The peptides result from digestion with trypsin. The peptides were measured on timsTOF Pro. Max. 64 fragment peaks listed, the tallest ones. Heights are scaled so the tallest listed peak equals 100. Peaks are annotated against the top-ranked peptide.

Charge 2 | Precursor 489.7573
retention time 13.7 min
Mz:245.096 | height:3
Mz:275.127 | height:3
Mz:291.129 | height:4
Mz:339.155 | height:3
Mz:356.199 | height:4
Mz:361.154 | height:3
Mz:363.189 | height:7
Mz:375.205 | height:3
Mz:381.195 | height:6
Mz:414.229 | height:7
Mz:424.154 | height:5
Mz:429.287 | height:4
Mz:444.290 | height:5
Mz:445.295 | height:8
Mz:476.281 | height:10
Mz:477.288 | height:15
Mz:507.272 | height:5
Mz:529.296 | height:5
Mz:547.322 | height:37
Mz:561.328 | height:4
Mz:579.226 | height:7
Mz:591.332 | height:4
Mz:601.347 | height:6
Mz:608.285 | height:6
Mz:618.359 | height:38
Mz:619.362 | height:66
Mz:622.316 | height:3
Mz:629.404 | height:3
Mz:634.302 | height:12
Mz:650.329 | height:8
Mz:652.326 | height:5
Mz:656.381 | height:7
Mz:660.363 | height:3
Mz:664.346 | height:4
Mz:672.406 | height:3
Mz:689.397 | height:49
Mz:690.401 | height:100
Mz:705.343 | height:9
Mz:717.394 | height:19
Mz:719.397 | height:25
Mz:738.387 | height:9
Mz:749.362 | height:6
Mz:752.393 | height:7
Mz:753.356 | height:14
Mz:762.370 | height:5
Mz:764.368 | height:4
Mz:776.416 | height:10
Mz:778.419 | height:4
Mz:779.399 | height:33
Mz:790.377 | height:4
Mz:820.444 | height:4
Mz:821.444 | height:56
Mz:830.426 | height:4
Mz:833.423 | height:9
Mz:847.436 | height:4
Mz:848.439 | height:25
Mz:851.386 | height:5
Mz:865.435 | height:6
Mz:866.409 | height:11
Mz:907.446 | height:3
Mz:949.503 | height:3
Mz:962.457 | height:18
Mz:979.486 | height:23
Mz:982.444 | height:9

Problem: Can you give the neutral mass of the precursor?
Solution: (m/z − 1.00728) × 2 = 977.500 Da.

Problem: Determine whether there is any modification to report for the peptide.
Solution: Negative.

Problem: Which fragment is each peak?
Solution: 476.281 is y4 | 547.322 is y5 | 618.359 is y6 | 689.397 is y7 | 820.444 is y8 | 361.154 is b4

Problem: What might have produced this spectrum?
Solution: SAMAAALTSR 99%

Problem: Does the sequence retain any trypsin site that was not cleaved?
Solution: Zero missed sites.

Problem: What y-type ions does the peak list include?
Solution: y4, y5, y6, y7 and y8.

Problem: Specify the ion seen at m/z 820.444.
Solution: The ion at m/z 820.444 is y8, corresponding to the last 8 residues (MAAALTSR), charge 1+.